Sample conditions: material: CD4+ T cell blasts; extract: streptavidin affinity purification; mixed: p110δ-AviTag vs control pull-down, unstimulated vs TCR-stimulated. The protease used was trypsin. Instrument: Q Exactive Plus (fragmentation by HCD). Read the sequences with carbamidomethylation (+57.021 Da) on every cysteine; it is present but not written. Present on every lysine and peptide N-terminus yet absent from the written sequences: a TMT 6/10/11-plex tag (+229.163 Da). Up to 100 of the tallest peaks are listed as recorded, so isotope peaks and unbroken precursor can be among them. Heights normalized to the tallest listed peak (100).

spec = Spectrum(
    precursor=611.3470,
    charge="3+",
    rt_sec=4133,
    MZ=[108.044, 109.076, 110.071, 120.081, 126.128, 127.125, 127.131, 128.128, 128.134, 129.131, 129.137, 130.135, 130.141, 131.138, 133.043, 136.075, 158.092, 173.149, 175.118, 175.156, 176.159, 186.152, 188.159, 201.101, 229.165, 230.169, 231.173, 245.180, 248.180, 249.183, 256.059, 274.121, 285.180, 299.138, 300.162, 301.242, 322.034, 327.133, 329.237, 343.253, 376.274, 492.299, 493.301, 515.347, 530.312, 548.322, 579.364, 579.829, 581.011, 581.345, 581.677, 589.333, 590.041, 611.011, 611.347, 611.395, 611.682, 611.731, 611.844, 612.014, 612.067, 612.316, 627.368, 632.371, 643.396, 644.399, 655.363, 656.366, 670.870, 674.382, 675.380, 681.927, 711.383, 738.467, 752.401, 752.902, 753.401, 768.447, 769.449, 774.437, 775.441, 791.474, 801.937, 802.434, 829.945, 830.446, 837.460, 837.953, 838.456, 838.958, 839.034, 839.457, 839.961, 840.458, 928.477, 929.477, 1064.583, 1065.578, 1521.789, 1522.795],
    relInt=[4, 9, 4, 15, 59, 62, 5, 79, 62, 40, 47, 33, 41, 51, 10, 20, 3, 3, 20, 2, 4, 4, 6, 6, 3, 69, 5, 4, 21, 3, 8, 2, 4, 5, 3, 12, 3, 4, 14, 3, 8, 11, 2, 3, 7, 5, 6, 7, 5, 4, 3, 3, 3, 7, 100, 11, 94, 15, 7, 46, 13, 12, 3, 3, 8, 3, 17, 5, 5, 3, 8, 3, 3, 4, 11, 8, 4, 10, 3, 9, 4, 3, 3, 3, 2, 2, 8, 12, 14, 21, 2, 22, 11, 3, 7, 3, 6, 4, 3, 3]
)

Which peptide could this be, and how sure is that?
VYYICIVCKR
Estimated confidence: 0.99

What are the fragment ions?
126.128 = reporter, 127.125 = reporter, 127.131 = reporter, 128.128 = reporter, 128.134 = reporter, 129.131 = reporter, 129.137 = reporter, 130.135 = reporter, 130.141 = reporter, 131.138 = reporter, 133.043 = immonium C(cam), 136.075 = immonium Y, 158.092 = y1-NH3, 175.118 = y1, 230.169 = tag ion, 231.173 = tag ion 13C, 301.242 = a1, 329.237 = b1, 492.299 = b2, 493.301 = b2 13C, 515.347 = y2-NH3, 589.333 = y7^2, 611.347 = p^3, 611.682 = p^3 13C, 612.014 = p^3 13C2, 627.368 = a3, 655.363 = b3, 656.366 = b3 13C, 670.870 = y8^2, 675.380 = y3-NH3, 752.401 = y9^2, 752.902 = y9^2 13C, 753.401 = y9^2 13C2, 768.447 = b4, 769.449 = b4 13C, 791.474 = y4, 928.477 = b5, 929.477 = b5 13C, 1064.583 = y6, 1065.578 = y6 13C

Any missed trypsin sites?
Number missed: 1, directly after K9.